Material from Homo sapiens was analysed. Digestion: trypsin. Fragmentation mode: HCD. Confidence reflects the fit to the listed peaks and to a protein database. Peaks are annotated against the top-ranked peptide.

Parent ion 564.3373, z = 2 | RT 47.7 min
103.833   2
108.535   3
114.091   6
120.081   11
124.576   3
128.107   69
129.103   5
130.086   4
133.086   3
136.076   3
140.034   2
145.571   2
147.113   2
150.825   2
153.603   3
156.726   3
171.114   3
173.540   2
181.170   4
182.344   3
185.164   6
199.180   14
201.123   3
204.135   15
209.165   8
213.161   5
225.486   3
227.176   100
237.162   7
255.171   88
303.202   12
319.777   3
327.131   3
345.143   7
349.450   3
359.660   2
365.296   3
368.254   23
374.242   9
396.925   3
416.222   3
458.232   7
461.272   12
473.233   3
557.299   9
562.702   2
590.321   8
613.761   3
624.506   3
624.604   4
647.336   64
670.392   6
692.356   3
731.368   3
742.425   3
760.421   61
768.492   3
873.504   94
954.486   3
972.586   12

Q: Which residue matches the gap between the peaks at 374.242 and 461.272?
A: gap=87.030; residue=serine (S); residue mass=87.032

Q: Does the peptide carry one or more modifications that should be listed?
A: Yes - acetylation on the N-terminus.

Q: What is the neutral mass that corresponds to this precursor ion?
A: The expression (m/z − 1.00728) × 2 evaluates to 1126.660 Da.

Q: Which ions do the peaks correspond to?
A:
147.11: y1
204.14: y2
303.20: y3
374.24: y4
461.27: y5
590.32: y6
647.34: y7
760.42: y8
873.50: y9
255.17: b2
368.25: b3
129.10: y1-H2O
130.09: y1-NH3
237.16: b2-H2O
128.11: a1
227.18: a2
171.11: int LG
185.16: int VL-CO
213.16: int VL
345.14: int GESA

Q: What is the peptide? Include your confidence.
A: [Acetyl]-LVLLGESAVGK
Match confidence: confident, 99%

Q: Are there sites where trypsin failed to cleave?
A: No.

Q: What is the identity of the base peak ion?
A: You are looking at a2 at m/z 227.176, which corresponds to the first 2 residues (LV), charge 1+, minus CO.